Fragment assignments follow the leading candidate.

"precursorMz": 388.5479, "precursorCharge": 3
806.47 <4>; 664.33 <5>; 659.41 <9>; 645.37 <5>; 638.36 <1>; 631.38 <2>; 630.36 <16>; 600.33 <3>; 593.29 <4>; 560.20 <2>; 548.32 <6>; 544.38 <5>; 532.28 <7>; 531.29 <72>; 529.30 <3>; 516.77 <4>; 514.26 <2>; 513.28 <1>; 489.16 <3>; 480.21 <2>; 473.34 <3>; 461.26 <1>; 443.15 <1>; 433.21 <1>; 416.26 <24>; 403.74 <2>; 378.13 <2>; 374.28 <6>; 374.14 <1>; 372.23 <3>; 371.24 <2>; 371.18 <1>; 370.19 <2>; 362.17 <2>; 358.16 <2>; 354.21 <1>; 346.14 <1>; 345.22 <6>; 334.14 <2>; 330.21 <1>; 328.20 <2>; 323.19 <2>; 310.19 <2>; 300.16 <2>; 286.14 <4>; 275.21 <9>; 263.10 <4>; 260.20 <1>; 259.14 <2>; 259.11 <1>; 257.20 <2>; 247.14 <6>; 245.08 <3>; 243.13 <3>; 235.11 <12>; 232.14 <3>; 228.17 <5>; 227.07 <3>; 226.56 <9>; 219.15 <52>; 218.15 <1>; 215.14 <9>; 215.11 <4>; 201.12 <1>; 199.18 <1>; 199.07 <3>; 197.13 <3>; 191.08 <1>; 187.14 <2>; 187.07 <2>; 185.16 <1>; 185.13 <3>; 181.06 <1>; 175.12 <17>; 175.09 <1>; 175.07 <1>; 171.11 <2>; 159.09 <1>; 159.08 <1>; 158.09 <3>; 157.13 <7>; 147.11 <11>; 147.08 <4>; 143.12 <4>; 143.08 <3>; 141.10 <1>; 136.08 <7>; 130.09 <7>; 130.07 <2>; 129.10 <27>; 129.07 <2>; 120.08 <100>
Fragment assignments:
| m/z | ion |
|---|---|
| 120.08 | Imm-F |
| 129.10 | y1-H2O |
| 147.11 | y1 |
| 275.21 | y2 |
| 215.14 | a2 |
| 659.41 | y6 |
| 130.09 | y1-NH3 |
| 374.28 | y3 |
| 544.38 | y5 |
| 286.14 | int(DAV) |
| 516.77 | y9-H2O++ |
| 806.47 | y7 |
| 473.34 | y4 |
| 243.13 | b2 |
| 378.13 | int(DFD) |
| 403.74 | y7++ |
| 334.14 | int(FDA) |
| 257.20 | y2-H2O |
| 358.16 | b3 |
| 461.26 | y8++ |
| 330.21 | y6++ |
Proposed sequence: IEDFDAVVKK
Confidence in the match: 0.99
Competing matches: none
PTMs: none
Elemental formula: C53H86N12O17
Mass error: -1.3 ppm
Matched intensity: 36%
Backbone bonds with an ion: 8 of 9
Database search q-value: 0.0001
Stretches of unproven order: I1-E2
Further peaks fit a co-eluting peptide: FVDALGR (2+), giving y1 175.12, y2 232.14, b2 247.14, y3 345.22, b3 362.17, y4 416.26, b4 433.21, y5 531.29, y6 630.36

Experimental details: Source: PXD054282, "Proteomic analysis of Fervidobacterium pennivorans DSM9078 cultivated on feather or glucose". Biological source: Fervidobacterium pennivorans DSM 9078. Recorded for this sample: strain: DSM 9078; genome: CP003260. The proteins had been digested by trypsin. The data come from Orbitrap Exploris 480.